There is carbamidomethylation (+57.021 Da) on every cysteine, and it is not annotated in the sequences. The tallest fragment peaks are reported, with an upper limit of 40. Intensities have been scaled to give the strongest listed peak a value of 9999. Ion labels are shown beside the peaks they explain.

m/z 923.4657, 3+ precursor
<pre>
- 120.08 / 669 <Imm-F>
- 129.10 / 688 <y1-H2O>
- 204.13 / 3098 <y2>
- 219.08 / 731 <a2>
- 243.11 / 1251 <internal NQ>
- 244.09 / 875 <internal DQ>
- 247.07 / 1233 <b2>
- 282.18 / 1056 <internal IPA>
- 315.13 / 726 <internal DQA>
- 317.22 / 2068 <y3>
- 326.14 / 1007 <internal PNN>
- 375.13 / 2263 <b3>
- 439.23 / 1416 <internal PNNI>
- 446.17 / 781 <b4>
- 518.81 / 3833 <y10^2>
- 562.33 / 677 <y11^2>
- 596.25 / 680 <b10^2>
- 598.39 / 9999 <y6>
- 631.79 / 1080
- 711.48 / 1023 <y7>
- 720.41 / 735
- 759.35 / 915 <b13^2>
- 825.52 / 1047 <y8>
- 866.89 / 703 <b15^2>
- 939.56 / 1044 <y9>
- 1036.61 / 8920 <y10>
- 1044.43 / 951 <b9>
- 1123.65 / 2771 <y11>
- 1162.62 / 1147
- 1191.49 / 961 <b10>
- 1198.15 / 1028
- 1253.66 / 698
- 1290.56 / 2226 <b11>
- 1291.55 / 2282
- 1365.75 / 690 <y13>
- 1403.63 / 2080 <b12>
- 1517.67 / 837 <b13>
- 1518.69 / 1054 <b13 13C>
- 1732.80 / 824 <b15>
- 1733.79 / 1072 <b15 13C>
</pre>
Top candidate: MDQADAQFHFVLNQSPNNIPALLGK
Match probability: 99%
Mods: none
Molecular formula: C123H190N34O37S
Theoretical neutral mass: 2767.3752 Da
From protein: RNA polymerase-associated protein CTR9 homolog (Ctr9, Q62018)
Precursor neutral mass: 2767.375 Da
Residues whose order the peaks leave open: M1-D2, D5-H9, P20-L22, G24-K25

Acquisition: This one is from Mus musculus. Protease used: trypsin. Acquisition: HCD on Orbitrap Exploris 480.